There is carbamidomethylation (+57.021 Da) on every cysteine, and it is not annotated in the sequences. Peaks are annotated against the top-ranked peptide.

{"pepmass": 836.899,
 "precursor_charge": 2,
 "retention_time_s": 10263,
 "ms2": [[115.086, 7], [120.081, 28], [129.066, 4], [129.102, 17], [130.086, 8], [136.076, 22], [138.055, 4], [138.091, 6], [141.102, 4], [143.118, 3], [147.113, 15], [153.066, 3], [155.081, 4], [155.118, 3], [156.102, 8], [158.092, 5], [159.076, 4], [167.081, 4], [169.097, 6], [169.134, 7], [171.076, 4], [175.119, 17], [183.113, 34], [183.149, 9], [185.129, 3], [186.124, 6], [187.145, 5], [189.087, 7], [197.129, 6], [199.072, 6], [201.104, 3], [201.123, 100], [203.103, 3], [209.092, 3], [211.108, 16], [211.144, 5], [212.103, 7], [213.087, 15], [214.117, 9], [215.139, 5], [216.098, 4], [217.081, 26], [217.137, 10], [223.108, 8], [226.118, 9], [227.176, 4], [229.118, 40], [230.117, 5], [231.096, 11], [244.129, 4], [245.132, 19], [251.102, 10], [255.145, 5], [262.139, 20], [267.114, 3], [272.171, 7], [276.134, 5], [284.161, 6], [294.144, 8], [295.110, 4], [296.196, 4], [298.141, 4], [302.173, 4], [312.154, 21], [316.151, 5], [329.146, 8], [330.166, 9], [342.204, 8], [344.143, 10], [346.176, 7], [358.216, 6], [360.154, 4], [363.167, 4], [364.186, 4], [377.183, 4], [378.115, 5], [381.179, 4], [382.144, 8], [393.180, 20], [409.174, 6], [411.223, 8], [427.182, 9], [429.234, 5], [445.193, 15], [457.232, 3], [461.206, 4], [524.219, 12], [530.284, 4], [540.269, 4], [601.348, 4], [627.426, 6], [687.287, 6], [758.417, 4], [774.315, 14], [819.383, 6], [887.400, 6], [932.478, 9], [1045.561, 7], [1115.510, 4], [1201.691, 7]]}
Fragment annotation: 147.113 y(1) +K | 262.139 y(2) +D | 393.180 y(3) +M | 524.219 y(4) +M | 687.287 y(5) +Y | 774.315 y(6) +S | 887.400 y(7) +L | 1115.510 y(9) +DI | 229.118 b(2) +EV | 330.166 b(3) +T | 445.193 b(4) +D | 129.102 y(1)-H2O | 130.086 y(1)-NH3 | 244.129 y(2)-H2O | 211.108 b(2)-H2O | 312.154 b(3)-H2O | 427.182 b(4)-H2O | 540.269 b(5)-H2O | 201.123 a(2) | 302.173 a(3) | 298.141 int VTD-H2O | 316.151 int VTD | 342.204 int IDI | 344.143 int DID | 346.176 int LSY-H2O | 364.186 int LSY | 378.115 int MMD | 382.144 int SYM | 429.234 int VTDI | 457.232 int DIDI | 136.076 Imm-Y
Sequence: EVTDIDILSYMMDK (99%)
Formula: C72H117N15O26S2
Calculated monoisotopic mass: 1671.7736 Da
Cleavages seen: 11 of 13
Taxon: Chlamydomonas reinhardtii
Measured neutral mass: 1671.783 Da
Order not fixed by the main ion series: E1-V2, D6-I7

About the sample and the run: This one is from Chlamydomonas reinhardtii. Sample conditions: strain: M32; genotype: wild type; material: isolated cilia. Cleavage enzyme: trypsin. The measurements used Q Exactive HF as the mass spectrometer and HCD for fragmentation.